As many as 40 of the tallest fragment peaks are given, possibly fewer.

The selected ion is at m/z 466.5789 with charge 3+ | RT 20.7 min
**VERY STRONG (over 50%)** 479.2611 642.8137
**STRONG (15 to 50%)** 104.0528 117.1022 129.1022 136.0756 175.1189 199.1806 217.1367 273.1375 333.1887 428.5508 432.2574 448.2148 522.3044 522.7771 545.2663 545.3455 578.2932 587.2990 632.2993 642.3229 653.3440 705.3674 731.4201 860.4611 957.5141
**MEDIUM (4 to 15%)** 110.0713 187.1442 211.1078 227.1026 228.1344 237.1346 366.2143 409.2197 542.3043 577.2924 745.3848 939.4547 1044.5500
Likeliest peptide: HVTAIMLSPDASR (0.99)
Molecular formula: C59H100N18O19S
Intensity explained: 29%
Cleavages seen: 9 of 12
Measured neutral mass: 1396.715 Da
Residues the ladder does not order: H1-V2, T3-A4, A11-S12
Fragment annotation:
104.05	immonium M
110.07	immonium H
175.12	y1
237.13	b2
273.14	y5^2
333.19	y3
409.22	b4
448.21	y4
522.30	b5
545.27	y5
632.30	y6
653.34	b6
745.38	y7
Likely co-fragmented peptide: VQESPEWLKER, charge 3, m/z 467.58; its peaks: b2 228.13, y3 432.26, y5 731.42, y6 860.46, y7 957.51, y8 1044.55

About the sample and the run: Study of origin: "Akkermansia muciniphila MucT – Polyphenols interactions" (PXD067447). Derived from Akkermansia muciniphila ATCC BAA-835. Digestion of the proteins employed trypsin. Spectra were acquired by HCD fragmentation; the instrument was Orbitrap Exploris 480.